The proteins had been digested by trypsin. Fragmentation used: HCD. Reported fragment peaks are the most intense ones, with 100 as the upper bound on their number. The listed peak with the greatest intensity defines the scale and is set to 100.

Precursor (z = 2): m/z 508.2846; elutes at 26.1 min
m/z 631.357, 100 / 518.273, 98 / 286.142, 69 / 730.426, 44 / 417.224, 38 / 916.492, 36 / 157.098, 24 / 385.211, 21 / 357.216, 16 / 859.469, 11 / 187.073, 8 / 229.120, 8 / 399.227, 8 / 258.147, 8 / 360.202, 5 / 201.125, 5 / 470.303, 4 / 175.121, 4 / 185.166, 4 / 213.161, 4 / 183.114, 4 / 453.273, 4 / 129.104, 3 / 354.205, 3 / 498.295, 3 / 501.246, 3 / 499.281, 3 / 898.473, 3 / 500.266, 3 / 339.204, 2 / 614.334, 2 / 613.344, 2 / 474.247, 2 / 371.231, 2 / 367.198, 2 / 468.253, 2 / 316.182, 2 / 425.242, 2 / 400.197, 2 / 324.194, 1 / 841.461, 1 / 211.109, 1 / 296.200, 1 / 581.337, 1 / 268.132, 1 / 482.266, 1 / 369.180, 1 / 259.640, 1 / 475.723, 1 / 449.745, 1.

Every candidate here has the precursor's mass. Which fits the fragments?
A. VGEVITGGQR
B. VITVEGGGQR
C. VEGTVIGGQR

Choice A, VGEVITGGQR. Matched b and y ions by option: 14 for A, 6 for B and 7 for C.

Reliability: secure, 99%
Assignments: {"a2": 129.104, "b2": 157.098, "y1": 175.121, "int. VI-CO": 185.166, "int. GE": 187.073, "int. EV-CO": 201.125, "int. EV-H2O": 211.109, "int. VI": 213.161, "int. EV": 229.120, "a3": 258.147, "y5++": 259.640, "b3-H2O": 268.132, "b3": 286.142, "y6++": 316.182, "a4": 357.216, "y3": 360.202, "b4-H2O": 367.198, "int. VITG": 371.231, "b4": 385.211, "int. GEVI": 399.227, "y4-NH3": 400.197, "y4": 417.224, "y9-H2O++": 449.745, "a5": 470.303, "b5": 498.295, "parent-H2O++": 499.281, "y5-H2O": 500.266, "y5-NH3": 501.246, "y5": 518.273, "b6-H2O": 581.337, "y6-H2O": 613.344, "y6-NH3": 614.334, "y6": 631.357, "y7": 730.426, "y8-H2O": 841.461, "y8": 859.469, "y9-H2O": 898.473, "y9": 916.492}